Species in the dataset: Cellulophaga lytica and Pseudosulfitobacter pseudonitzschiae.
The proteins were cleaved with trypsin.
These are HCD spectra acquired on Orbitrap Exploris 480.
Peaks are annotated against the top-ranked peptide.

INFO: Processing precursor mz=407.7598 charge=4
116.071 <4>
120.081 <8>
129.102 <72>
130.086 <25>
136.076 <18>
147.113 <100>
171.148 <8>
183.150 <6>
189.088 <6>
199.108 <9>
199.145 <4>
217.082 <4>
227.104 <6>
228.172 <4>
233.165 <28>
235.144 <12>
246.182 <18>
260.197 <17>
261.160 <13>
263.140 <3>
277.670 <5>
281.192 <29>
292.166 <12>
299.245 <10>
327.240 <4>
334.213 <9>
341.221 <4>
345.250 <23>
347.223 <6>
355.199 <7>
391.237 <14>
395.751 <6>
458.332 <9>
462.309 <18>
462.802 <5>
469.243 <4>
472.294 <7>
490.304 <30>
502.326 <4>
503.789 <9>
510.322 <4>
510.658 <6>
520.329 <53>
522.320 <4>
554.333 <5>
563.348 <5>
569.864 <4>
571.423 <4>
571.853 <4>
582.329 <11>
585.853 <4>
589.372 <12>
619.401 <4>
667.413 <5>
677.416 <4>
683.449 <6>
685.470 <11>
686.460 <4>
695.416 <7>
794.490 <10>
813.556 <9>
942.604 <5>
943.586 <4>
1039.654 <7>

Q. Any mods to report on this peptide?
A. None to report.

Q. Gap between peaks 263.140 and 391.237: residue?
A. Taking the difference yields 128.097, in agreement with lysine (K), residue mass 128.095.

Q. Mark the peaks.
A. 147.113: y1 +K, 246.182: y2 +V, 345.250: y3 +V, 458.332: y4 +L, 571.423: y5 +L, 685.470: y6 +N, 813.556: y7 +K, 942.604: y8 +E, 1039.654: y9 +P, 520.329: y9++, 347.223: y9+++, 569.864: y10++ +V, 619.401: y11++ +V, 683.449: y12++ +K, 510.322: y13+++ +Y, 263.140: b2 +VY, 391.237: b3 +K, 490.304: b4 +V, 589.372: b5 +V, 585.853: b10++, 129.102: y1-H2O, 130.086: y1-NH3, 228.172: y2-H2O, 327.240: y3-H2O, 462.802: y8-H2O++, 472.294: b4-H2O, 235.144: a2, 462.309: a4, 171.148: int. VV-CO, 199.108: int. PE-CO, 199.145: int. VV, 227.104: int. PE, 292.166: int. YK, 341.221: int. NLL, 355.199: int. PEK, 469.243: int. PEKN, 582.329: int. PEKNL, 136.076: imm Y, 510.658: y13+++ M+1

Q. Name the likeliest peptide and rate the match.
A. VYKVVPEKNLLVVK
Assignment confidence: 0.99

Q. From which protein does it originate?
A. Large ribosomal subunit protein uL3 (rplC, F0REZ2, Cellulophaga lytica), residues 177 to 190.

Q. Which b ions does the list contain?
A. b2, b3, b4, b5 and b10.

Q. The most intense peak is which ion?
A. m/z 147.113 is due to y1, that is, the last residue (K), charge 1+.

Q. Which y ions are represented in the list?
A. y1, y2, y3, y4, y5, y6, y7, y8, y9, y10, y11, y12 and y13.